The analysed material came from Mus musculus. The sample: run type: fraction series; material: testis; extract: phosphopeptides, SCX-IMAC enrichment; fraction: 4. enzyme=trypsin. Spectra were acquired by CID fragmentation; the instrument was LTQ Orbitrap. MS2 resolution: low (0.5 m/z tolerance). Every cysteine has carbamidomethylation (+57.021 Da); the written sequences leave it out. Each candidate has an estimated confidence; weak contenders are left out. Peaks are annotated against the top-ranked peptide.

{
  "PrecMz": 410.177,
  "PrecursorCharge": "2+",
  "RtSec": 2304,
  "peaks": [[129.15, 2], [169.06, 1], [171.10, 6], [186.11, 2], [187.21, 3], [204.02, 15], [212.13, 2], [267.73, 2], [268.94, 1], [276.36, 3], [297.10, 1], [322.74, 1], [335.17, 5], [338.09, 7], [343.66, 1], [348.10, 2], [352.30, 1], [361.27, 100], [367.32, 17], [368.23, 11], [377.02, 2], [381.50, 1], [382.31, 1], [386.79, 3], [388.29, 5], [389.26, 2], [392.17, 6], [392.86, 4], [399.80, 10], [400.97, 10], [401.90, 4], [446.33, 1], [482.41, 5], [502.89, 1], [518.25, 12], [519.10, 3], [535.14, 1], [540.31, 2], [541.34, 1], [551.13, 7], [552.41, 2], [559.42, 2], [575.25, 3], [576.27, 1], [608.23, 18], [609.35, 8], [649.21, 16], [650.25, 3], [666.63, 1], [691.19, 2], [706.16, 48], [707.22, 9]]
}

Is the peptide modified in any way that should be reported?
Yes, phosphorylation on S3.

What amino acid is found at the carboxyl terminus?
K, that is, lysine.

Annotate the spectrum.
129.15 → y1-18
171.10 → b2
186.11 → y2-18
204.02 → y2
335.17 → y3
338.09 → b3
361.27 → p-98(2+)
400.97 → p-18(2+)
518.25 → b5-98
519.10 → b5-98 13C
551.13 → y5-98
575.25 → b6-98
608.23 → y6-98
609.35 → y6-98 13C
649.21 → y5
650.25 → y5 13C
706.16 → y6
707.22 → y6 13C

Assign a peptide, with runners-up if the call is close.
  IGS[+79.9663]FMGK (very high, 99%)

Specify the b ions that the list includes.
b2 and b3.